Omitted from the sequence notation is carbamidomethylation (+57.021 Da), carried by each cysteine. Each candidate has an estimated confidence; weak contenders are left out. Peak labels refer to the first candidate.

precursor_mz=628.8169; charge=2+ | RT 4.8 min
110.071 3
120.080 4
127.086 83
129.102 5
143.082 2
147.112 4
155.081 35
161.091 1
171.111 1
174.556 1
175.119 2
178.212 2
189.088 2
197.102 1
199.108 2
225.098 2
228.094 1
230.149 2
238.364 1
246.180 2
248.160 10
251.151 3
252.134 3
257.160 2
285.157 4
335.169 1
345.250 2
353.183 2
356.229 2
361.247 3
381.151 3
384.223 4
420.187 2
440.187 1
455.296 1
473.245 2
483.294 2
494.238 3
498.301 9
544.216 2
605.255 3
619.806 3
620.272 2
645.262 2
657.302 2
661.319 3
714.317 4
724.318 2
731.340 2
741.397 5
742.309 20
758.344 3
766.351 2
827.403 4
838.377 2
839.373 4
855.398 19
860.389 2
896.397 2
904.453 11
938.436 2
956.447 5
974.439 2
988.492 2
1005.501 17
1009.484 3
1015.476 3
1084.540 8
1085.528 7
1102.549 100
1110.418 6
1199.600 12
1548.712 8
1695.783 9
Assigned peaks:
| m/z | ion |
|---|---|
| 147.112 | y1+ |
| 248.160 | y2+ |
| 361.247 | y3+ |
| 498.301 | y4+ |
| 741.397 | y6+ |
| 904.453 | y7+ |
| 1005.501 | y8+ |
| 1102.549 | y9+ |
| 1199.600 | y10+ |
| 155.081 | b2+ |
| 252.134 | b3+ |
| 353.183 | b4+ |
| 896.397 | b8+ |
| 1009.484 | b9+ |
| 129.102 | y1-H2O+ |
| 230.149 | y2-H2O+ |
| 494.238 | y8-H2O++ |
| 1084.540 | y9-H2O+ |
| 1085.528 | y9-NH3+ |
| 335.169 | b4-H2O+ |
| 742.309 | b7-NH3+ |
| 440.187 | b8-NH3++ |
| 127.086 | a2+ |
| 619.806 | p-H2O++ |
| 171.111 | int. PT-CO |
| 199.108 | int. PT |
| 251.151 | int. HI |
| 381.151 | int. NEH |
| 544.216 | int. YNEH |
| 605.255 | int. PTYNE |
| 110.071 | Imm-H |
Assignment: GPPTYNEHITK
How sure: high
Other candidates: none found
Formula: C56H85N15O18
Monoisotopic mass: 1255.6197 Da
Mass error: -0.4 ppm
Share of listed intensity explained: 74%
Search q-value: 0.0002
Observed mass: 1255.619 Da
Residues whose order the peaks leave open: N6-E7

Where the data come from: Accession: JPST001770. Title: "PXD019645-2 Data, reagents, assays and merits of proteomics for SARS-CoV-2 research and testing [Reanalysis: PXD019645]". Proteins were digested with trypsin. Instrument = Orbitrap Fusion Lumos.